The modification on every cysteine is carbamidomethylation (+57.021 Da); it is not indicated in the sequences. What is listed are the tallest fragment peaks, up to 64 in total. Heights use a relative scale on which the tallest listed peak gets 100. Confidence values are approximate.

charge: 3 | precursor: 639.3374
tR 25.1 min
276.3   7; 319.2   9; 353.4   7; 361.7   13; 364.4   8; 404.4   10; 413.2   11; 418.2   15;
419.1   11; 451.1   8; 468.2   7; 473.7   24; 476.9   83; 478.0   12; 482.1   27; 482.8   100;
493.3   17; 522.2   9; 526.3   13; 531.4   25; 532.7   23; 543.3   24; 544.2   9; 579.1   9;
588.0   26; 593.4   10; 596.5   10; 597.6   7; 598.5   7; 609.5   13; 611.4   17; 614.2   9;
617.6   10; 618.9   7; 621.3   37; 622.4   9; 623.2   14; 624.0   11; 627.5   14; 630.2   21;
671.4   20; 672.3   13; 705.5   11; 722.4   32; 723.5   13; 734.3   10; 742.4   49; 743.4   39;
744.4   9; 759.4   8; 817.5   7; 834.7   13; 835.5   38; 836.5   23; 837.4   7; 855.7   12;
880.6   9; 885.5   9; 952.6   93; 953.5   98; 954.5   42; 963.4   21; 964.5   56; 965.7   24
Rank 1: KGQHAAEIQ[Deamidated]PLAQSHATK (0.98)
Elemental formula: C82H134N26O27
Mass error: -0.4 ppm
Explained intensity: 50%
Bond coverage: 10 of 17
From protein: Myoglobin (Mb, P04247)
Position in protein: 80-97
Taxon: Mus musculus
Residues the ladder does not order: K1-H4, S14-H15, A16-K18
Matched peaks:
482.8 b9 2+
952.6 y9
476.9 y9 2+
964.5 b9
742.4 y7
835.5 b8
722.4 b7
588.0 b11 2+
531.4 b10 2+
543.3 y5
836.5 b8 13C
671.4 y6
418.2 b8 2+
526.3 y5-NH3
723.5 b7 13C
361.7 b7 2+
593.4 b6
319.2 y3
544.2 y5 13C
885.5 b17 2+ or y17-H2O 2+
451.1 b4
817.5 b8-H2O

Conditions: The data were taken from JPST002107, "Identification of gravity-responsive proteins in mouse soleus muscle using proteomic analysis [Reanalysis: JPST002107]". Species sampled: Mus musculus. Proteomic study of mouse soleus muscle under altered gravity (spaceflight, hypergravity and hindlimb unloading) to find gravity-responsive proteins linked to muscle and bone loss. Muscles from male C57BL/6J mice were analysed against matched controls, and soluble and insoluble protein fractions appear to have been measured separately. Enzymatic digestion was performed using trypsin. The spectra come from LTQ Orbitrap Elite, and fragmentation was by CID. Fragment m/z values are accurate only to about 0.5.